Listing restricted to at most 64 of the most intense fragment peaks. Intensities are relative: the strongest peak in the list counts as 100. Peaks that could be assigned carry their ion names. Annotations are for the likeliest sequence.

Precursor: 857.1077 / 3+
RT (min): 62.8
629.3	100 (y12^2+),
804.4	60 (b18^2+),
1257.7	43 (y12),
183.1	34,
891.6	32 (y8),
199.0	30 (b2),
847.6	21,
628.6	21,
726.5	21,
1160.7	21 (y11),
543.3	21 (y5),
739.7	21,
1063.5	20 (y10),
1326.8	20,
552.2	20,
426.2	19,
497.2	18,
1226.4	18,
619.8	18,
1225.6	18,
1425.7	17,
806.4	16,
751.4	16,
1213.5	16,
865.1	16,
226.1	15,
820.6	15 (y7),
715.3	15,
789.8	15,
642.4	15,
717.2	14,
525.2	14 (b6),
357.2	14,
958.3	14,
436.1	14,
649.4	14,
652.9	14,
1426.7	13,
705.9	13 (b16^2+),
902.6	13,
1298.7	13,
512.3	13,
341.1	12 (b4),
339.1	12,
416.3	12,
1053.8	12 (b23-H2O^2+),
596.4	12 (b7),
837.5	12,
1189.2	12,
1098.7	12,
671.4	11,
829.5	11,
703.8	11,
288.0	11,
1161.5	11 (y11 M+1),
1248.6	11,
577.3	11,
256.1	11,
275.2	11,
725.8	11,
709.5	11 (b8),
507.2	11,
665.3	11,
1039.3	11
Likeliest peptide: TPAALAALSLTGSGTPPTAANYPSSSR[Label:13C(6)15N(4)]
Confidence in the match: 0.99
Next best: -
Explained intensity: 37% | Backbone bonds with an ion: 12 of 26 | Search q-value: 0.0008 | Protein: Serine/arginine repetitive matrix protein 2 (SRRM2, Q9UQ35) | Protein's organism: Homo sapiens | Neutral mass: 2568.301 Da | Order not fixed by the main ion series: T1-P2, L5-A6, S9-T15, N21-Y22, P23-R27

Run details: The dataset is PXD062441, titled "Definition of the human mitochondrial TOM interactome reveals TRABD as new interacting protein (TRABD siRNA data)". Sample organism: Homo sapiens. The sample was digested using trypsin. Instrument = Orbitrap Ascend; fragmentation = HCD. The fragment scans are low resolution (about ±0.5 m/z).